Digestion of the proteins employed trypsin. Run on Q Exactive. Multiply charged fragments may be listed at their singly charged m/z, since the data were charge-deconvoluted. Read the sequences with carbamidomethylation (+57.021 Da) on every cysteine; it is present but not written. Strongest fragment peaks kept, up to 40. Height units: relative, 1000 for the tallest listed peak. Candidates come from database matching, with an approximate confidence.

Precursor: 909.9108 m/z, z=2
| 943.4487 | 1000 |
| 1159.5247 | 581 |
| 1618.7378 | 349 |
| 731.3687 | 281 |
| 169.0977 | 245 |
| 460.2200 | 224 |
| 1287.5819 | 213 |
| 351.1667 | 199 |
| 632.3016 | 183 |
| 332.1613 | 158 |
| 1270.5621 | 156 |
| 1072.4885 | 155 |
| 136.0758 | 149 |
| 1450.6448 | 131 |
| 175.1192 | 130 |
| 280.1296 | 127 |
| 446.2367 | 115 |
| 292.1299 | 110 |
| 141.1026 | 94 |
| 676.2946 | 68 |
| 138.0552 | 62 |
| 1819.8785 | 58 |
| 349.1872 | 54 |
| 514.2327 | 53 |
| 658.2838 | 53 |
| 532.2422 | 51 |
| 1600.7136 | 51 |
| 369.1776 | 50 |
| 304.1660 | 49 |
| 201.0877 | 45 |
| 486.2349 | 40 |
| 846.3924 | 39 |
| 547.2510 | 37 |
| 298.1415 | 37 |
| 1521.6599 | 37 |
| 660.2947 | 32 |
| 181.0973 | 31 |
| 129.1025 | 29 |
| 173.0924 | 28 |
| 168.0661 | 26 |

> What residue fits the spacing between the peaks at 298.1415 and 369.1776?
The peaks are 71.0361 apart, matching alanine (A) with residue mass 71.0371.

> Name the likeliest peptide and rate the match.
  EAPAYQSEPDVGEGVDR	confident, 99%

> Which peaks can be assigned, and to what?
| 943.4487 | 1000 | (y9)
| 1159.5247 | 581 | (y11)
| 1618.7378 | 349 | (y15)
| 731.3687 | 281 | (y7)
| 169.0977 | 245 | (int(AP))
| 460.2200 | 224 | (int(PAYQ))
| 1287.5819 | 213 | (y12)
| 351.1667 | 199 | (b4-H2O)
| 632.3016 | 183 | (y6)
| 332.1613 | 158 | (int(PAY))
| 1270.5621 | 156 | (y12-NH3)
| 1072.4885 | 155 | (y10)
| 136.0758 | 149 | (Y immonium)
| 1450.6448 | 131 | (y13)
| 175.1192 | 130 | (y1)
| 280.1296 | 127 | (b3-H2O)
| 446.2367 | 115 | (y4)
| 292.1299 | 110 | (int(YQ))
| 141.1026 | 94 | (int(AP-CO))
| 676.2946 | 68 | (int(PAYQSE))
| 138.0552 | 62 | (?)
| 1819.8785 | 58 | (?)
| 349.1872 | 54 | (?)
| 514.2327 | 53 | (b5-H2O)
| 658.2838 | 53 | (?)
| 532.2422 | 51 | (b5)
| 1600.7136 | 51 | (y15-H2O)
| 369.1776 | 50 | (b4)
| 304.1660 | 49 | (?)
| 201.0877 | 45 | (b2)
| 486.2349 | 40 | (?)
| 846.3924 | 39 | (y8)
| 547.2510 | 37 | (int(PAYQS))
| 298.1415 | 37 | (b3)
| 1521.6599 | 37 | (?)
| 660.2947 | 32 | (b6)
| 181.0973 | 31 | (?)
| 129.1025 | 29 | (?)
| 173.0924 | 28 | (a2)
| 168.0661 | 26 | (?)